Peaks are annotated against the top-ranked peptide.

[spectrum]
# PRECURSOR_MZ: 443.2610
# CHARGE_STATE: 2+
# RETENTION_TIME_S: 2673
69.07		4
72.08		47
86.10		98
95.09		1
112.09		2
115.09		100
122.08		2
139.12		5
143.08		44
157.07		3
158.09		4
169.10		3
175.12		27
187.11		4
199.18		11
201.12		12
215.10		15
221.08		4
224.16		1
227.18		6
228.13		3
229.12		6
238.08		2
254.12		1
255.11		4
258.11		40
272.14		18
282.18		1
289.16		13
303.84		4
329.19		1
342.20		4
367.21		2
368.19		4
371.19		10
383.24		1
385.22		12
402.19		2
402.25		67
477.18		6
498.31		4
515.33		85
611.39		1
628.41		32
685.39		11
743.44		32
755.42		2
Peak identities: y1 +R at 175.12, y2 +N at 289.16, y3 +L at 402.25, y4 +I at 515.33, y5 +I at 628.41, y6 +D at 743.44, b1 +[+43.0058]-V at 143.08, b2 +D at 258.11, b3 +I at 371.19, y1-NH3 at 158.09, y2-NH3 at 272.14, y3-NH3 at 385.22, y4-NH3 at 498.31, y5-NH3 at 611.39, a1 at 115.09, internal II-CO at 199.18, internal DI-CO at 201.12, internal II at 227.18, internal LN at 228.13, internal DI at 229.12, internal DII at 342.20, imm. V at 72.08, imm. L/I at 86.10, imm. R-NH3 at 112.09
Possible sequences: {"[+43.0058]-VDIILNR": 0.90}
Mods: carbamylation on the N-terminus
Elemental formula: C38H68N12O12
Theoretical neutral mass: 884.5080 Da
Error: -0.6 ppm
Explained intensity: 89%
Bond coverage: 6 of 6
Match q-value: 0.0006
From protein: Collagen alpha-3(VI) chain (Col6a3, E9PWQ3)
Precursor neutral mass: 884.507 Da
Order taken from the database: none

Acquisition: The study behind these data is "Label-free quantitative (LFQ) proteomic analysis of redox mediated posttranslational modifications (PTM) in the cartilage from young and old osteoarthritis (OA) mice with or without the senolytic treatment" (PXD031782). The sample was sourced from Mus musculus. The protease used was trypsin. The experiment used Q Exactive HF as its mass spectrometer.